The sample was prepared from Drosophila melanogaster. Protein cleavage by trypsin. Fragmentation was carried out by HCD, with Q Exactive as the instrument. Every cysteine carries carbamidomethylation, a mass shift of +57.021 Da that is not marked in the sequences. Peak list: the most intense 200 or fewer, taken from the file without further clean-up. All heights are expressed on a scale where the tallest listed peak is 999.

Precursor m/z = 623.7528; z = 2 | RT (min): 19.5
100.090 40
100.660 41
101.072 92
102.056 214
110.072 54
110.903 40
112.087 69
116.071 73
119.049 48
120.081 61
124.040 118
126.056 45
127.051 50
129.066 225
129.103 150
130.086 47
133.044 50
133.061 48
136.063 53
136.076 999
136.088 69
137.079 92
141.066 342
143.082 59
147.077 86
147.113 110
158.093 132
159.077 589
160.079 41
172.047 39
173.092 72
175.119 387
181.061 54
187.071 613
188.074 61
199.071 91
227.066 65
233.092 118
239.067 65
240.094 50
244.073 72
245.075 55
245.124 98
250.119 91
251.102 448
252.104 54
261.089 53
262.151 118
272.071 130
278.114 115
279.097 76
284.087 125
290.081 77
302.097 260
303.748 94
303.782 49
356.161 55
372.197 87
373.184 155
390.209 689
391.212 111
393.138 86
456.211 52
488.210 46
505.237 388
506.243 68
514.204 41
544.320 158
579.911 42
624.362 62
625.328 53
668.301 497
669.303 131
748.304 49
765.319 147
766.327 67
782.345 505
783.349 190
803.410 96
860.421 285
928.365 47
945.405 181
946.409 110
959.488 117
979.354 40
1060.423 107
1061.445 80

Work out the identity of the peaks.
101.072 (immonium Q); 102.056 (immonium E); 112.087 (immonium R-NH3); 136.076 (immonium Y); 137.079 (immonium Y M+1); 158.093 (y1-NH3+); 159.077 (a2+); 160.079 (a2+ M+1); 175.119 (y1+); 187.071 (b2+); 188.074 (b2+ M+1); 227.066 (int ED-H2O); 245.075 (int ED); 245.124 (y2-NH3+); 250.119 (int YN-CO); 251.102 (int DY-CO); 252.104 (int DY-CO M+1); 262.151 (y2+); 278.114 (int YN); 279.097 (int DY); 284.087 (b3-H2O+); 302.097 (b3+); 372.197 (y3-H2O+); 373.184 (y3-NH3+); 390.209 (y3+); 391.212 (y3+ M+1); 393.138 (int DYN); 488.210 (y4-NH3+); 505.237 (y4+); 506.243 (y4+ M+1); 668.301 (y5+); 669.303 (y5+ M+1); 765.319 (y6-NH3+); 766.327 (y6-NH3+ M+1); 782.345 (y6+); 783.349 (y6+ M+1); 945.405 (y7+); 946.409 (y7+ M+1); 1060.423 (y8+)

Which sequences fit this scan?
GEDYNYDQSR
Reliability: firm, 99%

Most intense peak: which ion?
Assignment for m/z 136.076: immonium Y, i.e. the immonium ion of tyrosine.

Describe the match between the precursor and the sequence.
Theory gives m/z 623.7522; the error is then +1.0 ppm.